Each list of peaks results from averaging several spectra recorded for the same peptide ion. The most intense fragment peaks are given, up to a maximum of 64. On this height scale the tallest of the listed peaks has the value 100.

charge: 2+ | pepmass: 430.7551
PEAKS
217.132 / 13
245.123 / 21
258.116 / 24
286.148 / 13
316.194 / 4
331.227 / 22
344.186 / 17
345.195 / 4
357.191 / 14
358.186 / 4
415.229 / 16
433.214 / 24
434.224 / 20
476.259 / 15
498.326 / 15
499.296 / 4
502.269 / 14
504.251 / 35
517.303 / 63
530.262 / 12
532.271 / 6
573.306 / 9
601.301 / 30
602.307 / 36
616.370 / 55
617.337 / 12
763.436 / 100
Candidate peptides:
1. PFVWAIK [99%]
Modifications: none | Formula: C45H65N9O8 | Theoretical neutral mass: 859.4956 Da | Order not fixed by the main ion series: I6-K7
Fragment matches: y3 (331.227) | y4 (517.303) | y5 (616.370) | y6 (763.436) | b2 (245.123) | b3 (344.186) | b4 (530.262) | b5 (601.301) | y4-18 (499.296) | a2 (217.132) | a3 (316.194) | a4 (502.269) | a5 (573.306) | internal WA (258.116) | internal VW (286.148) | internal FVW (433.214) | internal FVWA (504.251) | b3+i (345.195)

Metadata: organism=Zea mays. MS/MS fragmentation: CID.